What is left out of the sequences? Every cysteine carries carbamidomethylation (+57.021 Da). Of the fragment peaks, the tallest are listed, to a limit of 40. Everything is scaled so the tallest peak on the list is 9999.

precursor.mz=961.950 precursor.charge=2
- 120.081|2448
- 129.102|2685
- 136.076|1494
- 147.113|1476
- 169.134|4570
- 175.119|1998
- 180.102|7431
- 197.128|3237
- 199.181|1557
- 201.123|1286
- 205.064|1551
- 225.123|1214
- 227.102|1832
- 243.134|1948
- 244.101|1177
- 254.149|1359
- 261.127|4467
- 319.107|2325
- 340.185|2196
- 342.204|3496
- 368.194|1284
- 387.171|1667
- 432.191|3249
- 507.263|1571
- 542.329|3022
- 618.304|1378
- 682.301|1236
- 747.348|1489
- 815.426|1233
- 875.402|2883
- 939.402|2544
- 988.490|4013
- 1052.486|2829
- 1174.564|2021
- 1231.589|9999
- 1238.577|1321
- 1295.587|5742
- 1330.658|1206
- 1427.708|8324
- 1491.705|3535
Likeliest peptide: LM[+15.9949]GNPVGWLQELCM[+15.9949]SR
Match confidence: 99%
Other contenders: none found
Calculated mass: 1921.8849 Da
What each peak is:
  175.12 y1
  197.13 b2-CH4SO
  254.15 b3-CH4SO
  261.13 b2
  319.11 int M[+15.9949]GN
  368.19 b4-CH4SO
  432.19 b4
  618.30 y5-CH4SO
  682.30 y5
  747.35 y6-CH4SO
  875.40 y7-CH4SO
  939.40 y7
  988.49 y8-CH4SO
  1052.49 y8
  1174.56 y9-CH4SO
  1231.59 y10-CH4SO
  1295.59 y10
  1330.66 y11-CH4SO
  1427.71 y12-CH4SO
  1491.71 y12

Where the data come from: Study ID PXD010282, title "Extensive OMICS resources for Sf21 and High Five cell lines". Organisms in this study: Spodoptera frugiperda and Trichoplusia ni. Sample conditions: strain: Sf21; material: cells; extract: tryptic peptides, high pH reversed-phase prefractionated; method: MaxQuant Andromeda peak list, HCD FTMS. The protease here was trypsin. Where isotope peaks gave a fragment's charge, it was converted to its singly charged m/z.